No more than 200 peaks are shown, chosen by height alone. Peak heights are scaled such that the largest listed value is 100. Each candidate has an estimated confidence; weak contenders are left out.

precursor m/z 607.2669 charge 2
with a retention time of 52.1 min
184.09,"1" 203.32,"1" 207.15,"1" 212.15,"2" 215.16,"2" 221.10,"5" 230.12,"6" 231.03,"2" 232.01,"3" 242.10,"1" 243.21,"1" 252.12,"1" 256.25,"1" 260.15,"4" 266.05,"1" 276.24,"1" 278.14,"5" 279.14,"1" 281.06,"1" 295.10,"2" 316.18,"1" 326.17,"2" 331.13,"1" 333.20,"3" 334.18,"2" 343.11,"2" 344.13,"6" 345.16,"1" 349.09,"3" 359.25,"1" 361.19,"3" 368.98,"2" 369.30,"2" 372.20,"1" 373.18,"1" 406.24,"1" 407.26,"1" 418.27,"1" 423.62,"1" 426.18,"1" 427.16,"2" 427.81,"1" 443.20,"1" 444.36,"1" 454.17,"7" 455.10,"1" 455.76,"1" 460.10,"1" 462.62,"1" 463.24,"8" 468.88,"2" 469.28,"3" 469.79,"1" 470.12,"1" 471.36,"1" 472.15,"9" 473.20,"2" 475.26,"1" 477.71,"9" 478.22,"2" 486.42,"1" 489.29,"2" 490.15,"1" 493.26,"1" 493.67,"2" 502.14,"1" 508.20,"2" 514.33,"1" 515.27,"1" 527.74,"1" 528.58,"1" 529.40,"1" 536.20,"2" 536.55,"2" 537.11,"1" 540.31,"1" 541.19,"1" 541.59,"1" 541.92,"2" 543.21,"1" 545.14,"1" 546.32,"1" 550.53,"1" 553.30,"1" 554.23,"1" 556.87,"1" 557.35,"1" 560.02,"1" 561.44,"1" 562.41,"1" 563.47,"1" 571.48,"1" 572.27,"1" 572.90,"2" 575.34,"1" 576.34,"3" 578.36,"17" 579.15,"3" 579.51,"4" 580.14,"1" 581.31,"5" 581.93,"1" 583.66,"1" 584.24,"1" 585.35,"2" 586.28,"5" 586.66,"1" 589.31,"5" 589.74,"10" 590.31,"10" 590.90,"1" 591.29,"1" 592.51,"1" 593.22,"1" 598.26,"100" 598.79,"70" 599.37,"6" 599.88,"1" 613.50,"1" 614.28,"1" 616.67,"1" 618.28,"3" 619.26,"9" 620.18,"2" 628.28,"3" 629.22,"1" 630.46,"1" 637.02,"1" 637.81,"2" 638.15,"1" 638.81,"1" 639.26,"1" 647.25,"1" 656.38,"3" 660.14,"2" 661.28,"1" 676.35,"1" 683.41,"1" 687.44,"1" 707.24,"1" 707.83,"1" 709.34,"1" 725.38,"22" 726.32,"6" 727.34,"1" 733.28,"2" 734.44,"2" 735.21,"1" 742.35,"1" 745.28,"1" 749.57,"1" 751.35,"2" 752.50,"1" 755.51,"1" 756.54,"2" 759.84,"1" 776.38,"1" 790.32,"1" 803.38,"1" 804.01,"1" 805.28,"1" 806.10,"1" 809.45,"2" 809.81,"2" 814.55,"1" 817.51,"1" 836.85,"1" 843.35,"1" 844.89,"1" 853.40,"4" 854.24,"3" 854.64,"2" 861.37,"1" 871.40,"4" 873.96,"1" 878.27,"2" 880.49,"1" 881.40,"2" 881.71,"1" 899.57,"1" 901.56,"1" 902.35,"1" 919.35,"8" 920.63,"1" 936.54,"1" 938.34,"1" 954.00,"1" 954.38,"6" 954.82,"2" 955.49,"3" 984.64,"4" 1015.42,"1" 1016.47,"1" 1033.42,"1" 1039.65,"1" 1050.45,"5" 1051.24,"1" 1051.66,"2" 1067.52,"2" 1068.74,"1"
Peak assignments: 278.14 [y2], 349.09 [y3], 463.24 [y4], 578.36 [y5], 725.38 [y6], 853.40 [y7], 954.38 [y8], 477.71 [y8 2+], 361.19 [b3], 489.29 [b4], 343.11 [b3-H2O], 344.13 [b3-NH3], 472.15 [b4-NH3], 618.28 [b5-H2O], 619.26 [b5-NH3], 919.35 [b8-NH3], 1050.45 [b9-NH3], 333.20 [a3], 598.26 [parent-H2O 2+], 473.20 [b4-NH3 iso1], 490.15 [b4 iso1], 620.18 [b5-NH3 iso1], 726.32 [y6 iso1]
Proposed peptide: QMTQFDNAMK
Estimated confidence: 0.99
Close rivals: none
Modifications: none; Elemental formula: C50H80N14O17S2; Theoretical neutral mass: 1212.5267 Da; Backbone bonds with an ion: 7 of 9; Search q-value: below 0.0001; Protein match: O-methyltransferase C-terminal domain-containing protein (AB1Y20_009594, A0AB34K5E3); Precursor neutral mass: 1212.519 Da

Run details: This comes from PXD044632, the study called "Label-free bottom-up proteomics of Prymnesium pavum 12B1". The material is from Prymnesium parvum. Bottom-up label-free proteomics of the haptophyte alga Prymnesium parvum strain 12B1, aimed at finding tryptic peptides that confirm expression of the putative giant PKZILLA polyketide synthase proteins. One cell pellet was digested and injected three times as technical replicates. Sample details: strain: 12B1; material: lyophilized cell pellet; extract: tryptic peptides (urea/SDS lysate). The peptides result from digestion with trypsin. Run on Orbitrap Fusion, fragmented with CID. Fragments were measured at unit resolution, so match them within 0.5 m/z.